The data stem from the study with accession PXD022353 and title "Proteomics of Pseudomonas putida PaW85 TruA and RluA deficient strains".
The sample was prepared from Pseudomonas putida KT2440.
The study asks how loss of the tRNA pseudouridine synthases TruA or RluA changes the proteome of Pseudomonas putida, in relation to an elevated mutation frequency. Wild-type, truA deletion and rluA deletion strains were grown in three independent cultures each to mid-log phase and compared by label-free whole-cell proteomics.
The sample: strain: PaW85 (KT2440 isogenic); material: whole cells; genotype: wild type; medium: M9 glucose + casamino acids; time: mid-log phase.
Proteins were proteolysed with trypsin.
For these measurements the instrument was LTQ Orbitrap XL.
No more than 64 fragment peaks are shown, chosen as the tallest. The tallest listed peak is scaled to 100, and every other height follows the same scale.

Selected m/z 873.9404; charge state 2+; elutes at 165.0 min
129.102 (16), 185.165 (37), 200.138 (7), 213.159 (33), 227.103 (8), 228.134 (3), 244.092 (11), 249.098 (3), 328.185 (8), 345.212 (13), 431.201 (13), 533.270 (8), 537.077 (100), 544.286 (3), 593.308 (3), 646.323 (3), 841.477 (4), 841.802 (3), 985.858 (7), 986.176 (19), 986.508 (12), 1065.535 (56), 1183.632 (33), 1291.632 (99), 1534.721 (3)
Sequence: VIDQPEPFEVTVSMR
Confidence in the match: fairly confident, 90%
Theoretical neutral mass: 1745.8658 Da | Cleavages seen: 5 of 14 | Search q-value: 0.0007 | Species: Pseudomonas putida | Residues whose order the peaks leave open: V1-I2, P5-E6, P7-V10, T11-R15
Assigned peaks:
y5+ 593.308
y9+ 1065.535
y9++ 533.270
y11+ 1291.632
y11++ 646.323
y13+ 1534.721
b2+ 213.159
b3+ 328.185
a2+ 185.165
PE internal 227.103
DQ internal 244.092